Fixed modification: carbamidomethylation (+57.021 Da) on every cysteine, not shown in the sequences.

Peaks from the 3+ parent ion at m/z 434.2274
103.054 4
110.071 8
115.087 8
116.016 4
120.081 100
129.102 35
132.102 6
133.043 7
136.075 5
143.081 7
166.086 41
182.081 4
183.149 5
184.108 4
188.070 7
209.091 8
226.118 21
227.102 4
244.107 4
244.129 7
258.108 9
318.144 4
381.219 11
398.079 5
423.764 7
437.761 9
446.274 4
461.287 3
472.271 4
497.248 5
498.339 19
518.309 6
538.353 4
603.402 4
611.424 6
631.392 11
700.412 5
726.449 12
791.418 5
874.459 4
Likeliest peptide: DKPILHGLCTF (highly likely)
Modified residues: only the fixed ones; Molecular formula: C59H93N15O16S; Precursor error: -3.2 ppm; Intensity explained: 54%; Bonds covered: 4 of 10; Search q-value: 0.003; Source protein: Peroxisomal multifunctional enzyme type 2 (HSD17B4, P51659); Species: Homo sapiens; Measured neutral mass: 1299.660 Da; Order not shown by the fragments: D1-K2, P3-G7, C9-T10
Explained peaks:
103.054 4 ?
110.071 8 H immonium
115.087 8 ?
116.016 4 ?
120.081 100 F immonium
129.102 35 ?
132.102 6 ?
133.043 7 C(cam) immonium
136.075 5 ?
143.081 7 ?
166.086 41 y1
182.081 4 ?
183.149 5 ?
184.108 4 ?
188.070 7 ?
209.091 8 ?
226.118 21 b2-H2O
227.102 4 b2-NH3
244.107 4 ?
244.129 7 b2
258.108 9 ?
318.144 4 ?
381.219 11 b7^2
398.079 5 ?
423.764 7 ?
437.761 9 b8^2
446.274 4 ?
461.287 3 PILH internal
472.271 4 ?
497.248 5 ?
498.339 19 ?
518.309 6 PILHG internal
538.353 4 ?
603.402 4 ?
611.424 6 ?
631.392 11 PILHGL internal
700.412 5 ?
726.449 12 ?
791.418 5 ?
874.459 4 ?
Probable co-eluting peptide: AADIPRIL (2+), giving 132.102 y1; 143.081 b2; 258.108 b3; 498.339 y4; 611.424 y5; 726.449 y6

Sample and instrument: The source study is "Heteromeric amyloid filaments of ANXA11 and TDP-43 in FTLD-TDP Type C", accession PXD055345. The sample under study is from Homo sapiens. Recorded for this sample: material: prefrontal cortex, sarkosyl-insoluble filament extract; clinical group: FTLD-TDP type C; extract: sarkosyl-insoluble, chymotrypsin digest; fraction: 1. Digestion protease: chymotrypsin. These are HCD spectra acquired on Q Exactive Plus.